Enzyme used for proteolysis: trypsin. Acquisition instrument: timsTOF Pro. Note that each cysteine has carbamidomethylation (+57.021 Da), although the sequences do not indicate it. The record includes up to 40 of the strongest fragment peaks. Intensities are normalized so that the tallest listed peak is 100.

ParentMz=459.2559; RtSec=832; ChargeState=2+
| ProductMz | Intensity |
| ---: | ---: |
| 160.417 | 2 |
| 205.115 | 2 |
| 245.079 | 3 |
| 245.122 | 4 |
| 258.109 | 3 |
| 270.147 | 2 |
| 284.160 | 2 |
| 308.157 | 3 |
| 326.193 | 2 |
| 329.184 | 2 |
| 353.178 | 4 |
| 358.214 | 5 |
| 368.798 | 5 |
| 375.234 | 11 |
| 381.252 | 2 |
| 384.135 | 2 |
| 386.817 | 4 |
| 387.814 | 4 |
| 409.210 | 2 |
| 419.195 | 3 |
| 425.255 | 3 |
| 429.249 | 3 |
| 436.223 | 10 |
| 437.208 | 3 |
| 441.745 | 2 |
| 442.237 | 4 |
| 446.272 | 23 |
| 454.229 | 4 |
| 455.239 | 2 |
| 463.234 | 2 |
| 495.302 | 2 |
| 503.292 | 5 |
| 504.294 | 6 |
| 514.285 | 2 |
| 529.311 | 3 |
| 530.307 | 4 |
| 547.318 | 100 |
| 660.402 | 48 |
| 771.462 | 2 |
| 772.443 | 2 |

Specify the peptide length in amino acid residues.
Length: 8 residues.

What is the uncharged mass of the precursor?
916.497 Da, found by subtracting 1.00728 from the m/z and multiplying the difference by 2.

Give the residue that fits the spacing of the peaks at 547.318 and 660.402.
The residue mass of leucine or isoleucine (L/I) is 113.084, which matches the gap of 113.084.

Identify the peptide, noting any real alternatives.
1. EQITALSR - confident

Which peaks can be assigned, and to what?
{"y_5": 547.318, "y_6": 660.402, "y_4": 446.272, "y_3": 375.234, "b_4-H2O": 454.229, "y_2-NH3": 245.122, "b_3-H2O": 353.178, "b_2": 258.109, "y_4-NH3": 429.249, "y_5-H2O": 529.311}

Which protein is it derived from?
Dystroglycan 1 (DAG1, A0AC11DUB1), residues 672 to 679; the same sequence is also encoded elsewhere (other genes: 1).

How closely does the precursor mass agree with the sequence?
Theory gives m/z 459.2562; the error is then -0.6 ppm.

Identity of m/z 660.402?
That peak, m/z 660.402, is y_6: the last 6 residues (ITALSR), charge 1+.

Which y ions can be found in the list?
y3, y4, y5 and y6.